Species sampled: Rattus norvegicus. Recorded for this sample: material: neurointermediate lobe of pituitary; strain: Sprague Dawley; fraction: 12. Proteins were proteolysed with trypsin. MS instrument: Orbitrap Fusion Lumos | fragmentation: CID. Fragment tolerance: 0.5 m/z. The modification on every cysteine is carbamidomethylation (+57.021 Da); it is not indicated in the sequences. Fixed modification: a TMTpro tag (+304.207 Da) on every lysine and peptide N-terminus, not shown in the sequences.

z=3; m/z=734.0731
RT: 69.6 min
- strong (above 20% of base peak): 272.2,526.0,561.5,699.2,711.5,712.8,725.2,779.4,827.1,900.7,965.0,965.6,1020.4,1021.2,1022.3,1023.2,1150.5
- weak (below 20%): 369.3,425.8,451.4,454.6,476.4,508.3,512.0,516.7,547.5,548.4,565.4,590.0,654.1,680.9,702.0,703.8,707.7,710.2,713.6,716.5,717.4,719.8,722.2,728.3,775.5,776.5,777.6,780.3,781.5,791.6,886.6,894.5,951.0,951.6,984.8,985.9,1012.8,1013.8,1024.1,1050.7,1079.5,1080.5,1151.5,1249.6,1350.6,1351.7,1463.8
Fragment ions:
y2	272.2
b1 2+	369.3
b2 2+	425.8
b3 2+	476.4
y8 2+	512.0
b4 2+	526.0
y4	548.4
b5 2+	561.5
b6 2+	590.0
b7 2+	654.1
b8 2+	711.5
prec-H2O 3+	728.3
y6	779.4
y6 iso1	780.3
b9 2+	791.6
b10 2+	827.1
y7	894.5
b11 2+	900.7
b3	951.6
b12 2+	965.0
y8	1022.3
y8 iso1	1023.2
b4	1050.7
y9	1079.5
y9 iso1	1080.5
y10	1150.5
y10 iso1	1151.5
y11	1249.6
y12	1350.6
y12 iso1	1351.7
y13	1463.8
First choice: KITVAGQDCAFEPR
Estimated probability: 0.99
Elemental formula: C84[13C]14H160N22[15N]4O28S
Theoretical neutral mass: 2199.1967 Da
Precursor mass error: +0.3 ppm
Protein match: Plexin-B2 (Plxnb2, A6K7K6)
Organism: Rattus norvegicus
Observed mass: 2199.197 Da